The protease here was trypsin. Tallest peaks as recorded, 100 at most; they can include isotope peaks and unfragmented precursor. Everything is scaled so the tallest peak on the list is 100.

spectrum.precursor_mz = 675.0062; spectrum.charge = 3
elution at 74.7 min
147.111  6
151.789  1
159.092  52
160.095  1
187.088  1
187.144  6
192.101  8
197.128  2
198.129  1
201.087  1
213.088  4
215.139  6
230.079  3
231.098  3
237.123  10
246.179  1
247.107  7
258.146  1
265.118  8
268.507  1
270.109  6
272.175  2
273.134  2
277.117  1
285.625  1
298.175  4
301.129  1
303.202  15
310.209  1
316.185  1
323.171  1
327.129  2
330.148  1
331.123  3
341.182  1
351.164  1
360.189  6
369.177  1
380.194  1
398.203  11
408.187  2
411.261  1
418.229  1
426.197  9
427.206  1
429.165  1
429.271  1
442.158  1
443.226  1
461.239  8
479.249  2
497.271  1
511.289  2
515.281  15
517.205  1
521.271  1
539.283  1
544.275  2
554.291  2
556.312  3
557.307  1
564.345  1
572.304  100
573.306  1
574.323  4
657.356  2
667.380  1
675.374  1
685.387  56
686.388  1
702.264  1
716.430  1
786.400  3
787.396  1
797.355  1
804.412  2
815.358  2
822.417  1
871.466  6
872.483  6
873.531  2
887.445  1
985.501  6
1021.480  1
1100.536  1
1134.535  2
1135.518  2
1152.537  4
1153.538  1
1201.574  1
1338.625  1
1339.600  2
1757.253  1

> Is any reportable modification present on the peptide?
No modifications to list.

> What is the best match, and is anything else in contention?
YTLTLTETDNWIGPDGVK, 0.99

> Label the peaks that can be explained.
y1 = 147.11 | imm(W) = 159.09 | imm(W) 13C = 160.10 | internal-TL-CO = 187.14 | internal-TL-H2O = 197.13 | internal-PD = 213.09 | internal-TL = 215.14 | internal-TE = 231.10 | a2 = 237.12 | y2 = 246.18 | b2-H2O = 247.11 | y5(2+) = 258.15 | b2 = 265.12 | internal-GPD = 270.11 | internal-NW-CO = 273.13 | internal-TLT-H2O = 298.18 | internal-NW = 301.13 | y3 = 303.20 | internal-TLT = 316.19 | internal-GPDG = 327.13 | internal-TDN = 331.12 | b3-H2O = 360.19 | internal-PDGV = 369.18 | y4 = 418.23 | internal-TLTL = 429.27 | b4-H2O = 461.24 | b4 = 479.25 | y5-H2O = 497.27 | y5 = 515.28 | internal-TDNW = 517.21 | y6-H2O = 554.29 | y6 = 572.30 | y6 13C = 573.31 | b5-H2O = 574.32 | y7-H2O = 667.38 | y7 = 685.39 | y7 13C = 686.39 | b7-H2O = 804.41 | b7 = 822.42 | y8 = 871.47 | y9 = 985.50 | y10 = 1100.54 | b10-H2O = 1134.54 | b10-NH3 = 1135.52 | b10 = 1152.54 | b10 13C = 1153.54 | y11 = 1201.57 | b11 = 1338.63

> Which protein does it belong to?
laccase (SMACR_06098, A0A8S8ZT16), residues 86 to 103.

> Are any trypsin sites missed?
None.